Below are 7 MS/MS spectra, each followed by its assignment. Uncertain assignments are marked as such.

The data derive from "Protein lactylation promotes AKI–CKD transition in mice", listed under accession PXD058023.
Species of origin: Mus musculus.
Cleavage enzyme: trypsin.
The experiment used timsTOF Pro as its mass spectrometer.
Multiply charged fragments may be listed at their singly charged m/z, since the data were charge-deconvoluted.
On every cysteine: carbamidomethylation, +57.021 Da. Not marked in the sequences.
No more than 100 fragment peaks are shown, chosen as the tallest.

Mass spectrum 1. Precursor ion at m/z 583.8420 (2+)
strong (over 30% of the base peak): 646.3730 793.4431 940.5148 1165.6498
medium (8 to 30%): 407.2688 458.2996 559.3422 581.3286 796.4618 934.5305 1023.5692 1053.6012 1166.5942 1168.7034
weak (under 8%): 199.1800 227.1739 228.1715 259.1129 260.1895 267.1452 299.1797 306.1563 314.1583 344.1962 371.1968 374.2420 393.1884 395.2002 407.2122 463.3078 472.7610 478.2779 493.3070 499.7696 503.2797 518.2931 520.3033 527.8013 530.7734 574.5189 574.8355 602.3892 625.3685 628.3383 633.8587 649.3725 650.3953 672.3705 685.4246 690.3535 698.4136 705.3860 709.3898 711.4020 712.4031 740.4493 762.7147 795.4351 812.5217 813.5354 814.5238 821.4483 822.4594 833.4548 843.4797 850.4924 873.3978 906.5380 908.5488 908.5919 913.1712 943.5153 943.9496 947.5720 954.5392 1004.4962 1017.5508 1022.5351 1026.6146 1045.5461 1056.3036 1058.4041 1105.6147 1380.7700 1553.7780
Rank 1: ILFFSTPK[hydroxyisobutyryl]K
Estimated confidence: 65%
Other possibilities: ILFFSTPKK[hydroxyisobutyryl], probability 20%
Same sequence; the site is what is uncertain.
Source protein: 26S proteasome non-ATPase regulatory subunit 8 (Psmd8, Q9CX56)
Peak annotations under the best match: 199.1800 a2 | 227.1739 b2 | 374.2420 b3 | 458.2996 y3 | 518.2931 y8-H2O 2+ | 559.3422 y4 | 574.8355 precursor-H2O 2+ | 646.3730 y5 | 709.3898 b6 | 793.4431 y6 | 940.5148 y7 | 1053.6012 y8

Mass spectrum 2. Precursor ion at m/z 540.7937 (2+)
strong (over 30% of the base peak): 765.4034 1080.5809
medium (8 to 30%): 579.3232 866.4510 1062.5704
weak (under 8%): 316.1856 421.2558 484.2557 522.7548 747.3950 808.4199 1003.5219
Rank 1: K[hydroxyisobutyryl]TWGTVFR
Estimated confidence: 90%
Other possibilities: nothing close
Mods: hydroxyisobutyrylation on K1; Formula: C51H77N13O13; Bonds covered: 4 of 7; Source protein: Phenylalanine-4-hydroxylase (Pah, P16331)
Peak annotations: 316.1856 b2 | 421.2558 y3 | 484.2557 b3-H2O | 579.3232 y5 | 747.3950 y6-H2O | 765.4034 y6 | 866.4510 y7 | 1080.5809 precursor

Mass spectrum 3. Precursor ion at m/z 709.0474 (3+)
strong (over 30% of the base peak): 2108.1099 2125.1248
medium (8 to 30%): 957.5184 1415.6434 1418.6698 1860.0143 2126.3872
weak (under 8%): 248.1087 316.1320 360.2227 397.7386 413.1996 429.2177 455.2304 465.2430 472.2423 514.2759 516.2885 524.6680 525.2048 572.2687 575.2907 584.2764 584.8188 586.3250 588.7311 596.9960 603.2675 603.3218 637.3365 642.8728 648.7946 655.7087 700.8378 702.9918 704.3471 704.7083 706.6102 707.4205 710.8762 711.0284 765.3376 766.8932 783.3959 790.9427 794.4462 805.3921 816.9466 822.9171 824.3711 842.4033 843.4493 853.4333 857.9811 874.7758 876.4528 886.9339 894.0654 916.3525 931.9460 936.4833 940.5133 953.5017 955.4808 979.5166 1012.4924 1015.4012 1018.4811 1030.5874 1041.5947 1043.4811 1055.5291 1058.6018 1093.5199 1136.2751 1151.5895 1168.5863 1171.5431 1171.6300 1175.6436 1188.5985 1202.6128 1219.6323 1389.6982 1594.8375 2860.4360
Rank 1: QHFEWLLK[hydroxyisobutyryl]YSPLHNVK
Estimated confidence: 90%
Other possibilities: nothing close
Mods: hydroxyisobutyrylation on K8; Formula: C102H149N25O25; Bonds covered: 8 of 15; Source protein: Prolyl endopeptidase (Prep, Q9QUR6)
Peak annotations: 360.2227 y3 | 413.1996 b3 | 525.2048 b4-NH3 | 584.8188 b8 2+ | 586.3250 y9 2+ | 642.8728 y10 2+ | 707.4205 y6 | 794.4462 y7 | 824.3711 b6-NH3 | 936.4833 b7-H2O | 957.5184 y8 | 1151.5895 b8-NH3 | 1171.6300 y9 | 1860.0143 y14 | 2125.1248 precursor

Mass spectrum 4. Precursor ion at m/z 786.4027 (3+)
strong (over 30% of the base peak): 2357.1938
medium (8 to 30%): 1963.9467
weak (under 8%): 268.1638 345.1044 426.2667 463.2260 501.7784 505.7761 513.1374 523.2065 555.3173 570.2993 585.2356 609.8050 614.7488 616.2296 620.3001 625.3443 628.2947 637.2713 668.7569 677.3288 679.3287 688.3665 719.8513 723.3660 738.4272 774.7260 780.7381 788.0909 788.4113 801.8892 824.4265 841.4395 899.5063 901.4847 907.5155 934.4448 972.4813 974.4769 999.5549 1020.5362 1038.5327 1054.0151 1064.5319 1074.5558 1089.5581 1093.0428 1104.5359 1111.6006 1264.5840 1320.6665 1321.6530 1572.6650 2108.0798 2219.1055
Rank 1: HLETELTK[hydroxyisobutyryl]TESTYLAEIHR
Estimated confidence: 90%
Other possibilities: nothing close
Mods: hydroxyisobutyrylation on K8; Formula: C103H165N27O36; Bonds covered: 10 of 18; Source protein: Protein Aster-B (Gramd1b, Q80TI0)
Peak annotations: 463.2260 b4-H2O | 501.7784 y8 2+ | 570.2993 b9 2+ | 609.8050 y10 2+ | 625.3443 y5 | 719.8513 b12-H2O 2+ | 723.3660 b6 | 738.4272 y6 | 780.7381 precursor-NH3 3+ | 801.8892 b13-NH3 2+ | 824.4265 b7 | 901.4847 y7 | 1020.5362 b8-H2O | 1038.5327 b8 | 1054.0151 y17 2+ | 1089.5581 y9 | 2357.1938 precursor

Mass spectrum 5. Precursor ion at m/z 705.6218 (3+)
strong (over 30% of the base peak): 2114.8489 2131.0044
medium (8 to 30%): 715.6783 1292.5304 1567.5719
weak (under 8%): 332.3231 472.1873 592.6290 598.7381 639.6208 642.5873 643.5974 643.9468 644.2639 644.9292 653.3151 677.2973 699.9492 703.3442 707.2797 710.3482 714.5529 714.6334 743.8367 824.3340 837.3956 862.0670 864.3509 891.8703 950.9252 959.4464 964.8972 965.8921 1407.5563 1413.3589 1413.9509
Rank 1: GEFK[hydroxyisobutyryl]CDPHEATCYDDGK
Estimated confidence: 40%
Other possibilities: nothing close
Peak annotations: 643.5974 y15 3+ | 699.9492 precursor-NH3 3+ | 964.8972 y15 2+ | 1292.5304 y11 | 1407.5563 y12 | 1567.5719 y13 | 2114.8489 precursor

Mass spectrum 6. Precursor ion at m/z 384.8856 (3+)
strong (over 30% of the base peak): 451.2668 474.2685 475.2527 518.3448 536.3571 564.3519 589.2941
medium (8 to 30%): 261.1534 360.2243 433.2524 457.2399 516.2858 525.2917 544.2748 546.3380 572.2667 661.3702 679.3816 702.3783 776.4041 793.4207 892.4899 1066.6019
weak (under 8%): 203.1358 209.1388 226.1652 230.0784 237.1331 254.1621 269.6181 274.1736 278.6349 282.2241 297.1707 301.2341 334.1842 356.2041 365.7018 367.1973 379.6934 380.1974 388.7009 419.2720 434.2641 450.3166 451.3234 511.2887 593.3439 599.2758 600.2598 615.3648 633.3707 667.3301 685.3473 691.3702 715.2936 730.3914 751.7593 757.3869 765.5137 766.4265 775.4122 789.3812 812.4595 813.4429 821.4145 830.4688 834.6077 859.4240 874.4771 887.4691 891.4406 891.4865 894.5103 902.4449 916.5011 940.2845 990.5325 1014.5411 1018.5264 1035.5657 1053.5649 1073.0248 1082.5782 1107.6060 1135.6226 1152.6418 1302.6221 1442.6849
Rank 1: VHK[hydroxyisobutyryl]IN[Deamidated]NVNK
Estimated confidence: 60%
Other possibilities: VHK[hydroxyisobutyryl]INN[Deamidated]VNK, probability 25%
Source protein: Alpha-actinin-4 (Actn4, P57780)
Peak annotations under the best match: 209.1388 a2 | 230.0784 int. N[Deamidated]N | 237.1331 b2 | 261.1534 y2 | 360.2243 y3 | 388.7009 b6-NH3 2+ | 433.2524 b3-H2O | 451.2668 b3 | 457.2399 y4-NH3 | 474.2685 y4 | 536.3571 a4 | 546.3380 b4-H2O | 564.3519 b4 | 572.2667 y5-NH3 | 589.2941 y5 | 661.3702 b5-H2O | 679.3816 b5 | 685.3473 y6-NH3 | 702.3783 y6 | 775.4122 b6-H2O | 776.4041 b6-NH3 | 793.4207 b6 | 874.4771 b7-H2O | 892.4899 b7 | 916.5011 y7 | 1053.5649 y8 | 1152.6418 precursor

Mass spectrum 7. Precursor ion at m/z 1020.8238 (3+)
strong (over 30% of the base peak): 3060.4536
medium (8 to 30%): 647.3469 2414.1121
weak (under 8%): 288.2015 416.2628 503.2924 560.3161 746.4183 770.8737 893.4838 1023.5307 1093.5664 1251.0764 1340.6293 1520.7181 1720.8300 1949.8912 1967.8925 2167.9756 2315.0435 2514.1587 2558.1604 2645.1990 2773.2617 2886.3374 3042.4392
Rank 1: YTALVDQEEKEDVK[Lactyl]SCAEFVSGSQLR
Estimated confidence: 40%
Other possibilities: nothing close
Peak annotations: 288.2015 y2 | 416.2628 y3 | 503.2924 y4 | 560.3161 y5 | 647.3469 y6 | 746.4183 y7 | 770.8737 y13 2+ | 893.4838 y8 | 1093.5664 y10 | 1251.0764 b21 2+ | 1340.6293 y12 | 1520.7181 b13 | 1720.8300 b14 | 1949.8912 b16-H2O | 1967.8925 b16 | 2167.9756 b18 | 2315.0435 b19 | 2414.1121 b20 | 2558.1604 b22 | 2645.1990 b23 | 2773.2617 b24 | 2886.3374 b25 | 3060.4536 precursor